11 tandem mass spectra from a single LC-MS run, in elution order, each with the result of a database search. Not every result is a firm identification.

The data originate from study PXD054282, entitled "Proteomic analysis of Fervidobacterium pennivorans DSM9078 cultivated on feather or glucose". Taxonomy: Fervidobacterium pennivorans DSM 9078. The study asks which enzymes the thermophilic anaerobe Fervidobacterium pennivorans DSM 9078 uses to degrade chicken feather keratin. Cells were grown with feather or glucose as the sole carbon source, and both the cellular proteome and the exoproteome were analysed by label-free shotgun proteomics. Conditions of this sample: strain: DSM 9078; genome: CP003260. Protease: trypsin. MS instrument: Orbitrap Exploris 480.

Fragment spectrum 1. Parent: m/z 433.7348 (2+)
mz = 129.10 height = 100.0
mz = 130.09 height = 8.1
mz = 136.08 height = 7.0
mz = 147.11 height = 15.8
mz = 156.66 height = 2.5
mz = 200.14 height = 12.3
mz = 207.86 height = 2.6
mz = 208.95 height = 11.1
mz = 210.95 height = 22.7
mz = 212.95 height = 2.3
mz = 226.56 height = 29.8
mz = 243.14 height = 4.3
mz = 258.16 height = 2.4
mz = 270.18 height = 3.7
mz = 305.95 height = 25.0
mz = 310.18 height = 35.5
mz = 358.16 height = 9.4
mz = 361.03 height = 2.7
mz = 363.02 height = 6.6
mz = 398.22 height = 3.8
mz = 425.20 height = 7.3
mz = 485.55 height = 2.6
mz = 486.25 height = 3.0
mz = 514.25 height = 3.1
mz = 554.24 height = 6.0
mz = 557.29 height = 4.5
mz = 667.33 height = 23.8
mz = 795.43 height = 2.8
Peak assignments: 147.11: y1+ +K, 310.18: y2+ +Y, 425.20: y3+ +D, 554.24: y4+ +E, 667.33: y5+ +L, 795.43: y6+ +K, 398.22: y6++, 200.14: b2+ +AK, 557.29: b5+ +LED, 129.10: y1-H2O+, 130.09: y1-NH3+, 358.16: internal-LED, 486.25: internal-KLED, 136.08: imm(Y)
Rank 1: AKLEDYK
Posterior probability: 99%
Runners-up: n/a

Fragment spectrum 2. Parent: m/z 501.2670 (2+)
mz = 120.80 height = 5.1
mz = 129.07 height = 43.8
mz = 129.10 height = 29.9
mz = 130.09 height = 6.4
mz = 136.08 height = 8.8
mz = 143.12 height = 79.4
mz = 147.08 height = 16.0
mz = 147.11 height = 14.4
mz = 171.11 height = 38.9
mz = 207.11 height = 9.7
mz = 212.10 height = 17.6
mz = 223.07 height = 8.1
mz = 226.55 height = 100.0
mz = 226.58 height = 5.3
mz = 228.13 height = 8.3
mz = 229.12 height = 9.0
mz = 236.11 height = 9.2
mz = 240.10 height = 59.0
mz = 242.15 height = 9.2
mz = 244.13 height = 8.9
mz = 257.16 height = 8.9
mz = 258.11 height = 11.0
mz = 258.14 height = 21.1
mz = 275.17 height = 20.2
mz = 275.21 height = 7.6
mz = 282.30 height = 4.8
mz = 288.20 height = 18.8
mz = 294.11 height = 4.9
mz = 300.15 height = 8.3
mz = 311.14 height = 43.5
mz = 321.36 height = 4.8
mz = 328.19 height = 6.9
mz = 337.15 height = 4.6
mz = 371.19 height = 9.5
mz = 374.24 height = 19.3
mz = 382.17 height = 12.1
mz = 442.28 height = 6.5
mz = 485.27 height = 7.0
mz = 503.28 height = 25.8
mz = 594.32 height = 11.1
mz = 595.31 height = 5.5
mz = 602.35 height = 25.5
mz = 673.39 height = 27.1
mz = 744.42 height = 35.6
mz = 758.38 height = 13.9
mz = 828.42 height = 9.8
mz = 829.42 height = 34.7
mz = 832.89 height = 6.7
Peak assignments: 147.11: y1+ +K, 275.17: y2+ +Q, 374.24: y3+ +V, 503.28: y4+ +E, 602.35: y5+ +V, 673.39: y6+ +A, 744.42: y7+ +A, 258.11: b2+ +EQ, 129.10: y1-H2O+, 130.09: y1-NH3+, 257.16: y2-H2O+, 258.14: y2-NH3+, 485.27: y4-H2O+, 328.19: y6-H2O++, 240.10: b2-H2O+, 311.14: b3-H2O+, 382.17: b4-H2O+, 242.15: internal-AAV, 300.15: internal-AVE, 371.19: internal-AAVE
Rank 1: EQAAVEVQK
Posterior probability: 99%
Runners-up: n/a

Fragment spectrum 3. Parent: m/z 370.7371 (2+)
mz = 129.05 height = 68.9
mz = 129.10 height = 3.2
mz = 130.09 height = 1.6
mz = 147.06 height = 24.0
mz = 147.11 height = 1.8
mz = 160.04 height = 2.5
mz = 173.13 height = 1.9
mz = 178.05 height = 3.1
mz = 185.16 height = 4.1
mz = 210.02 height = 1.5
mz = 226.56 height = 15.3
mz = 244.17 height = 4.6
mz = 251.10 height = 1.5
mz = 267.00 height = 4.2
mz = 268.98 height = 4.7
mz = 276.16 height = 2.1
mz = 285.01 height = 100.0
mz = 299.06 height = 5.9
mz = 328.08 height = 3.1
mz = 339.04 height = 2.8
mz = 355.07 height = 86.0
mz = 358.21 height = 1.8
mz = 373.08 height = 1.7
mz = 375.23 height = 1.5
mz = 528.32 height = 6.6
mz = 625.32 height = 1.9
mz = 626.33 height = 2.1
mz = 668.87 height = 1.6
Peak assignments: 147.11: y1+ +K, 244.17: y2+ +P, 358.21: y3+ +N, 528.32: y5+ +AV, 129.10: y1-H2O+, 130.09: y1-NH3+, 185.16: a2+
Rank 1: LVAVNPK
Posterior probability: 90%
Runners-up: n/a

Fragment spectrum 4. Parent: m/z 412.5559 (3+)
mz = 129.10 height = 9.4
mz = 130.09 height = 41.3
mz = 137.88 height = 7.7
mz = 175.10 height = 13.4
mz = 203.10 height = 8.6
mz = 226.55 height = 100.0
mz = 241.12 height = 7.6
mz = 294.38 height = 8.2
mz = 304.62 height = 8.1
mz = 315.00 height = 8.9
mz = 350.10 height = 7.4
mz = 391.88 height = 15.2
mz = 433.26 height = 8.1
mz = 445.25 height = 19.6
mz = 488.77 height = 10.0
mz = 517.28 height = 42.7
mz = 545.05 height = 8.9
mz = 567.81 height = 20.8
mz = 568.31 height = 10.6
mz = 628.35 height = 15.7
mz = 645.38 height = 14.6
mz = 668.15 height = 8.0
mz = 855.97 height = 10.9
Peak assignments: 645.38: y6+, 445.25: y8++ +MI, 488.77: y9++ +S, 517.28: y10++ +G, 567.81: y11++ +T, 203.10: b2+ +TT, 628.35: y6-NH3+, 175.10: a2+
Rank 1: TTGSMIGGSLRR
Posterior probability: 90%
Runners-up: n/a

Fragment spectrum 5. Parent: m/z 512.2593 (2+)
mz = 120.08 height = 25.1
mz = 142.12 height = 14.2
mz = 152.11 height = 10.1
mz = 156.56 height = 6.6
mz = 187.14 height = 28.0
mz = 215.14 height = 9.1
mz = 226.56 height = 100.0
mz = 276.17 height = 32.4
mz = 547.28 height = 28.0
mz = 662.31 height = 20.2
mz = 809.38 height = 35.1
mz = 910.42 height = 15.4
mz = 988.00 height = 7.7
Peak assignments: 276.17: y2+ +TR, 547.28: y5+ +GVD, 662.31: y6+ +D, 809.38: y7+ +F, 910.42: y8+ +T, 215.14: b2+ +LT, 187.14: a2+, 120.08: imm(F)
Rank 1: LTFDGVDTR
Posterior probability: 99%
Runners-up: n/a

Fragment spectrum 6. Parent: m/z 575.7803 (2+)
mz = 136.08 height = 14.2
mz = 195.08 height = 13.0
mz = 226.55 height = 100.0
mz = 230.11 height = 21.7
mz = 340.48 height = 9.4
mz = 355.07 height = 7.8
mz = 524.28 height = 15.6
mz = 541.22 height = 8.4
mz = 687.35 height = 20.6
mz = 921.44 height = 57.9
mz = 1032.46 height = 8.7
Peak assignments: 524.28: y4+, 687.35: y5+ +Y, 921.44: y7+ +SF, 230.11: b2+ +TQ, 1032.46: y8-NH3+, 136.08: imm(Y)
Rank 1: TQSFYFTTR
Posterior probability: 90%
Runners-up: n/a

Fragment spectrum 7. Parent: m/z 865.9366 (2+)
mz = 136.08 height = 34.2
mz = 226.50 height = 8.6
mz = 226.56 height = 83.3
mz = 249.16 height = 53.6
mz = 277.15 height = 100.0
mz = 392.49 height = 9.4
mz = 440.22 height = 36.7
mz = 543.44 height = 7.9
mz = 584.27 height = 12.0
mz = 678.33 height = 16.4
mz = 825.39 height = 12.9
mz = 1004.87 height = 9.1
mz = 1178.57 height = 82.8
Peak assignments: 678.33: y6+, 825.39: y7+ +F, 1178.57: y11+, 277.15: b2+ +IY, 440.22: b3+ +Y, 249.16: a2+, 136.08: imm(Y)
Rank 1: IYYIPGQAFTIDDSK
Posterior probability: 90%
Runners-up: n/a

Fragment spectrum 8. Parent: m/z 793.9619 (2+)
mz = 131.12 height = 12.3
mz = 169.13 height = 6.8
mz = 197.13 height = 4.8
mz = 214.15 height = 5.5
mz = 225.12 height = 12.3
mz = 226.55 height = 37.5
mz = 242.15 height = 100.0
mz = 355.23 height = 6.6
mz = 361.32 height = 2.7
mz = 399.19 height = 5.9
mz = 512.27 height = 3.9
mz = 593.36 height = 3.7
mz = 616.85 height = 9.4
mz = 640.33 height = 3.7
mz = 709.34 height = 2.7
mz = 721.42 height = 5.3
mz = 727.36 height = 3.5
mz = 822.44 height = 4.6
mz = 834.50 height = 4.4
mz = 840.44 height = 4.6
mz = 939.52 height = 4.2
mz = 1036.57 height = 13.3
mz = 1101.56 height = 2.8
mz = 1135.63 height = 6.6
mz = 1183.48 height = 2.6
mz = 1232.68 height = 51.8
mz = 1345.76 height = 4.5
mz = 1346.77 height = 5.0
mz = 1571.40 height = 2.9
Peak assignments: 593.36: y5+, 721.42: y6+ +Q, 834.50: y7+ +I, 1036.57: y9+ +SD, 1135.63: y10+ +V, 1232.68: y11+ +P, 616.85: y11++, 1345.76: y12+ +I, 242.15: b2+ +IQ, 355.23: b3+ +I, 225.12: b2-NH3+, 214.15: a2+, 169.13: internal-PV-CO, 197.13: internal-PV, 399.19: internal-PVSD, 512.27: internal-PVSDI, 640.33: internal-PVSDIQ, 1346.77: y12+ isotope
Rank 1: IQIPVSDIQSIVFK
Posterior probability: 99%
Runners-up: n/a

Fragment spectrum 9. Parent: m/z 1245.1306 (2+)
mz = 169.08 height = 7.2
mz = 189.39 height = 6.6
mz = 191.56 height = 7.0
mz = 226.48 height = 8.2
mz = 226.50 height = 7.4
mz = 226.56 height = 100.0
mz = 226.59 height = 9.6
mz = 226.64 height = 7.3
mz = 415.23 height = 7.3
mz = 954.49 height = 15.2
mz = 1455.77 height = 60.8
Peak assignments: 954.49: y8+, 1455.77: y12+
Rank 1: FVVDNC[Carbamidomethyl]LSVPLYQPTATYVFR
Posterior probability: 60%
Runners-up: something else (40%)

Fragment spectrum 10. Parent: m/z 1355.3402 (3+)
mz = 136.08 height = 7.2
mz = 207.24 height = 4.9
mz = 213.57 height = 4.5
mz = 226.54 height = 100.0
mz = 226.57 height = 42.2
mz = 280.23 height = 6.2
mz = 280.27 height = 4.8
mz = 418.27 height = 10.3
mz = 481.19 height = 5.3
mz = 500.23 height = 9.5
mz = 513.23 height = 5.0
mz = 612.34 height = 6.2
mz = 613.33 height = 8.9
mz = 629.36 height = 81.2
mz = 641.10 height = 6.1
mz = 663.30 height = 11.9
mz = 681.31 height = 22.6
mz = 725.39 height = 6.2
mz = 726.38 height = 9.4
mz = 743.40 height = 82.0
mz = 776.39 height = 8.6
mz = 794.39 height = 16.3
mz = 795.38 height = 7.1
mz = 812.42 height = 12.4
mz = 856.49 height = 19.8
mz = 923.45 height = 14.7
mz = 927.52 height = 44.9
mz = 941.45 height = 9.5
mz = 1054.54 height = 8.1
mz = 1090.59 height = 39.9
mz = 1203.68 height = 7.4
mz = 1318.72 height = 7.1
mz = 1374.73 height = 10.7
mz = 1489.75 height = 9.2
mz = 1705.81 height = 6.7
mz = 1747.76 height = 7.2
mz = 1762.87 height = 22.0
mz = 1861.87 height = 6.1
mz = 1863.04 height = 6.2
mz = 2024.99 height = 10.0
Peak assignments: 418.27: y4+, 629.36: y6+ +PN, 743.40: y7+ +N, 856.49: y8+ +I, 927.52: y9+ +A, 1090.59: y10+ +Y, 1203.68: y11+ +L, 1374.73: y13+ +GN, 1489.75: y14+ +D, 1705.81: y16+ +SE, 1762.87: y17+ +G, 2024.99: y19+ +YV, 481.19: b4+, 681.31: b6+ +SL, 794.39: b7+ +I, 941.45: b8+ +F, 1054.54: b9+ +I, 612.34: y6-NH3+, 725.39: y7-H2O+, 726.38: y7-NH3+, 663.30: b6-H2O+, 776.39: b7-H2O+, 923.45: b8-H2O+, 136.08: imm(Y)
Rank 1: YTTDSLIFISSPAIGSDGTIYVGSEDGNLYAINPNGTLK
Posterior probability: 90%
Runners-up: n/a

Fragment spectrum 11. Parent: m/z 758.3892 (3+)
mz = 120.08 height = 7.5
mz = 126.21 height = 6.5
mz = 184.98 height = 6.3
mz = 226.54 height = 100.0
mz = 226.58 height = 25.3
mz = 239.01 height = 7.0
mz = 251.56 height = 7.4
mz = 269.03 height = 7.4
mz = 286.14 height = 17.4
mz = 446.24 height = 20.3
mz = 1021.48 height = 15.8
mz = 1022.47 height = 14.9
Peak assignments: 446.24: y4+, 1021.48: y8+, 286.14: b3+ +DGI
Rank 1: DGIIGLAEEIQIPEWYPAMK
Posterior probability: 60%
Runners-up: something else (40%)